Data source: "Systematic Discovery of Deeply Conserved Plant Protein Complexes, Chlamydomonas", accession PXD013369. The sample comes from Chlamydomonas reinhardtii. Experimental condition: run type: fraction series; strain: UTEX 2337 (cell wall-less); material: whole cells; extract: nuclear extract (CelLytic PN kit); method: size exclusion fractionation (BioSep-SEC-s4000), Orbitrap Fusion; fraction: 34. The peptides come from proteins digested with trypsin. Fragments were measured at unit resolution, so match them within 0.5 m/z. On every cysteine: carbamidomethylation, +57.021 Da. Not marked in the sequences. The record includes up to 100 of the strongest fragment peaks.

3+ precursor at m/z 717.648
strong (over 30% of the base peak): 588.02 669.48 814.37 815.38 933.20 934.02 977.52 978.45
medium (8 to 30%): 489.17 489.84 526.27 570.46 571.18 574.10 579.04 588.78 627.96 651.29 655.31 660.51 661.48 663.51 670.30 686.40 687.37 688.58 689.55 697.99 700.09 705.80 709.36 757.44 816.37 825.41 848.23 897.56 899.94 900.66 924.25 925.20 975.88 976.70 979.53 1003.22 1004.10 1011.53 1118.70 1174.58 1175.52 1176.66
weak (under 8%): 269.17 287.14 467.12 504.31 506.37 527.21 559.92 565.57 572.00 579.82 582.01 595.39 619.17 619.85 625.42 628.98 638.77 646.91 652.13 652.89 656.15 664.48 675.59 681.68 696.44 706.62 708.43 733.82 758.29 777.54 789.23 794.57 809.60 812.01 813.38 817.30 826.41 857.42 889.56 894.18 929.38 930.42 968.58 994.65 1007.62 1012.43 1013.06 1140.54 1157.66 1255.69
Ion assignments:
  814.37 y_7
  933.20 y_16++
  815.38 y_7 iso1
  588.02 b_12++
  977.52 y_8
  669.48 b_13++
  978.45 y_8 iso1
  1174.58 b_12
  686.40 y_5
  1175.52 b_12 iso1
  627.96 y_10++
  579.04 b_12-H2O++
  1003.22 b_19++ or y_18-H2O++
  663.51 y_11++
  697.99 b_14++
  660.51 b_13-H2O++
  1011.53 b_11
  526.27 y_4
  897.56 b_10
  757.44 y_6
  696.44 b_8-NH3
  269.17 b_4-H2O
  813.38 b_16++
  1012.43 b_11 iso1
  968.58 y_17++
  1140.54 y_9
  287.14 b_4
  527.21 y_4 iso1
  506.37 b_11++
Peptide call: GASAPTNNLANYYGACSYEK - 98%
Formula: C92H135N25O33S
Calculated monoisotopic mass: 2149.9375 Da
Matched intensity: 51%
Backbone bonds with an ion: 10 of 19
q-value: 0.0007
Residues the ladder does not order: G1-S3, P5-L9, S17-K20